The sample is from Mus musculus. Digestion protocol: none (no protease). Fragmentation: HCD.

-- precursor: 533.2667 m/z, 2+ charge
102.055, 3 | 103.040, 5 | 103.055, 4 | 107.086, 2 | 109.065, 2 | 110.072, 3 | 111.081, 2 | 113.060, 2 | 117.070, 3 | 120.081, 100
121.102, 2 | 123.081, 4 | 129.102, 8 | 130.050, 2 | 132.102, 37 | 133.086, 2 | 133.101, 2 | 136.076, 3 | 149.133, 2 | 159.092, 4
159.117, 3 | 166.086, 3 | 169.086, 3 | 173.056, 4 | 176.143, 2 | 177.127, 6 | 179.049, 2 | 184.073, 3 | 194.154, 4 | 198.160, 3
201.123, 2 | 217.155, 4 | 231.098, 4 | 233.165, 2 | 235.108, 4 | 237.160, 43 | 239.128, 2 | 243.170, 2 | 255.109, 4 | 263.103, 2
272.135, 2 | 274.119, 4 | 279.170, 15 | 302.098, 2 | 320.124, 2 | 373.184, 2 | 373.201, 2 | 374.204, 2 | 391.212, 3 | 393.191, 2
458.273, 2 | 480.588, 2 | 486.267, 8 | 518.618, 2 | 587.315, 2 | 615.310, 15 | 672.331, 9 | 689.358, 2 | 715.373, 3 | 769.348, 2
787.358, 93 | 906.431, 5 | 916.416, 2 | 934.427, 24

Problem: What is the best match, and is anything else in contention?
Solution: DRTIEGDFL
How sure: 0.99
Alternatives: nothing close

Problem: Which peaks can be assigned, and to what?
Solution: 120.081 = imm(F), 787.358 = b7, 132.102 = y1, 934.427 = b8, 615.310 = b5, 279.170 = y2, 672.331 = b6, 486.267 = b4, 906.431 = a8, 255.109 = b2-NH3, 235.108 = int. DF-CO, 173.056 = int. GD, 102.055 = imm(E), 587.315 = a5, 373.184 = b3, 272.135 = b2, 769.348 = b7-H2O, 458.273 = a4, 263.103 = int. DF, 916.416 = b8-H2O, 302.098 = int. EGD, 320.124 = int. GDF

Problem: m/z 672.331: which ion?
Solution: The peak at m/z 672.331 is assigned to b6, which represents the first 6 residues (DRTIEG), charge 1+.

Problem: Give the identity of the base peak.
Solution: m/z 120.081 corresponds to imm(F), i.e. the immonium ion of phenylalanine.

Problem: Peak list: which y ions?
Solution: y1 and y2.